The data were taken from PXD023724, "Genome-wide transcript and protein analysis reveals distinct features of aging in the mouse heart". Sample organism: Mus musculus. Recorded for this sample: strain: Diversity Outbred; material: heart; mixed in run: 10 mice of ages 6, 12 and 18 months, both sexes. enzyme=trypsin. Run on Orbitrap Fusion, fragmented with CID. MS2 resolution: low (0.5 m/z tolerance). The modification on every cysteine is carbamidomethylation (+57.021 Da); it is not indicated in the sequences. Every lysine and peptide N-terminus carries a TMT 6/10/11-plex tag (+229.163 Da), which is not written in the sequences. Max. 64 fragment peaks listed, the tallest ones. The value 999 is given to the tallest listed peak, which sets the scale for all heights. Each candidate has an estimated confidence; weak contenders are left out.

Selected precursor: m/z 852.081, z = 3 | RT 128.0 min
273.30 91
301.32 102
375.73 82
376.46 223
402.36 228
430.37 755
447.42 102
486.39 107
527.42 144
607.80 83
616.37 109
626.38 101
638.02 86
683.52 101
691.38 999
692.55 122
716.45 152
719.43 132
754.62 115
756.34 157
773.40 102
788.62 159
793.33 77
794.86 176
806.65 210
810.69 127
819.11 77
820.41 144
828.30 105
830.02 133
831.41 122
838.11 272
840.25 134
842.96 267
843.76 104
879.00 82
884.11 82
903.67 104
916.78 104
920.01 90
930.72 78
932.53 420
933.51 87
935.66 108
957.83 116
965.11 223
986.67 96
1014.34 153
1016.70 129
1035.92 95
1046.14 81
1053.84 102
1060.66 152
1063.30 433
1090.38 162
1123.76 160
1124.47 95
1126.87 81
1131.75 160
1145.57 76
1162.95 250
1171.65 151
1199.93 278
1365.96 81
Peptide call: AEPVGPWSQVEGMEDWEK, carrying a sodium ion in place of a proton (+21.982 Da) at an undetermined site (90%)
From protein: Zinc-alpha-2-glycoprotein (Azgp1, Q64726); Neutral mass: 2553.221 Da
Fragment ions: a1 = 273.30, b1 = 301.32, y1 = 376.46, a2 = 402.36, b2 = 430.37, b3 = 527.42, b4 = 626.38, y8^2 = 638.02, b5 = 683.52, y3 = 691.38, y3 isotope = 692.55, b11^2 = 716.45, y4-18 = 788.62, y11^2 = 794.86, y4 = 806.65, b13^2 = 810.69, b15^2 = 932.53, y5 = 935.66, y14^2 = 965.11, b16-18^2 = 1016.70, b8 = 1053.84, y16^2 = 1063.30, b17^2 = 1090.38, y7 = 1123.76